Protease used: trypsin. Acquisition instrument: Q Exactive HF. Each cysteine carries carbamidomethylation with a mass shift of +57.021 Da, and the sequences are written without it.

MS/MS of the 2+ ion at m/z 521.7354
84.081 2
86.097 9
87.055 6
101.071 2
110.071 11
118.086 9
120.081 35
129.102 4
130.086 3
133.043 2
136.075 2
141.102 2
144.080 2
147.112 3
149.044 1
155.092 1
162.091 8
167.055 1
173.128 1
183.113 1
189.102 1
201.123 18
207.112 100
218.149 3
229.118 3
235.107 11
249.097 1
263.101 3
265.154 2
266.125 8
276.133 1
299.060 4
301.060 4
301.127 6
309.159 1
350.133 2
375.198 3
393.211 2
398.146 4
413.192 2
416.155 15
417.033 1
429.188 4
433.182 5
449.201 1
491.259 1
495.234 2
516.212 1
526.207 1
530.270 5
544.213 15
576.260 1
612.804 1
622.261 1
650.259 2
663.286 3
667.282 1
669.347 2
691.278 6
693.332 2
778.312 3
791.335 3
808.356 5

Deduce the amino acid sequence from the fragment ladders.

At charge 2+, a precursor m/z of 521.7354 gives a neutral mass of 1041.456 Da.

Start at 19.018 (water plus a proton) and follow the y series from the C-terminus:
y1 118.086: +99.068 = V
y2 265.154: +147.068 = F
y3 393.211: +128.057 = Q
y4 530.270: +137.059 = H
y5 693.332: +163.062 = Y
y6 808.356: +115.024 = D
From the final y ion to the full peptide (MH+): 234.11 = possibly A + Y, or F + S, or H + P

Reading from the N-terminal end, the b series starts at a proton (1.007):
b2 235.107: +234.100 = possibly A + Y, or F + S, or H + P
b3 350.133: +115.026 = D
b5 650.259: +300.126 = possibly H + Y, or N + W
b6 778.312: +128.053 = Q
The last b ion falls 246.14 short of MH+ minus water, which corresponds to possibly F + V

Combined: {234.100}DYHQFV. These steps give only the mass of each gap.

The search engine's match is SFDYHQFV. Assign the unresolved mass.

SF accounts for the 234.100 gap (calc. 234.100).
Peptide mass: 1041.456 Da (calculated).

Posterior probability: 0.99
Assigned peaks:
101.071 immonium Q
110.071 immonium H
118.086 y1
120.081 immonium F
136.075 immonium Y
207.112 a2
235.107 b2
263.101 FD internal
265.154 y2
266.125 HQ internal
276.133 QF internal
301.127 YH internal
350.133 b3
393.211 y3
413.192 HQF internal
416.155 DYH internal
429.188 YHQ internal
530.270 y4
544.213 DYHQ internal
622.261 a5
650.259 b5
693.332 y5
778.312 b6
791.335 y6-NH3
808.356 y6